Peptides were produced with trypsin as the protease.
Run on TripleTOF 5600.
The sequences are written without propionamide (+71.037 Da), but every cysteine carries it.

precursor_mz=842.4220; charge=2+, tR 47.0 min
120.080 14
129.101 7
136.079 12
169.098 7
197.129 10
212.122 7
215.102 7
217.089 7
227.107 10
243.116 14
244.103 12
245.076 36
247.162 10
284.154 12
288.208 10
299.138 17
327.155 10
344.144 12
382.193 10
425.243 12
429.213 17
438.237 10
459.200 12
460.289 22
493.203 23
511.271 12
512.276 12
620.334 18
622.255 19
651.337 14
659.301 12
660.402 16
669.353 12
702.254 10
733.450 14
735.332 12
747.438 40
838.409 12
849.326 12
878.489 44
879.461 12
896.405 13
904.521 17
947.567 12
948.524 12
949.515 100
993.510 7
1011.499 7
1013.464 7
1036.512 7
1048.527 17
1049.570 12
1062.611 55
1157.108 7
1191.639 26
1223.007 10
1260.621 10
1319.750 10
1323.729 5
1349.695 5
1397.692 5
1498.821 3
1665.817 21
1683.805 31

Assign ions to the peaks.
288.208 y2 +LR
460.289 y4 +TA
660.402 y6 +TV
747.438 y7 +S
878.489 y8 +M
949.515 y9 +A
1062.611 y10 +I
1191.639 y11 +E
493.203 b4
622.255 b5 +E
735.332 b6 +I
651.337 y12-H2O^2

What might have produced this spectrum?
YSNQEIAMSTVTALR - 99%

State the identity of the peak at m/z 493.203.
That's b4 at m/z 493.203, in other words the first 4 residues (YSNQ), charge 1+.

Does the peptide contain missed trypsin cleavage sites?
No.

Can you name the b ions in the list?
b4, b5 and b6.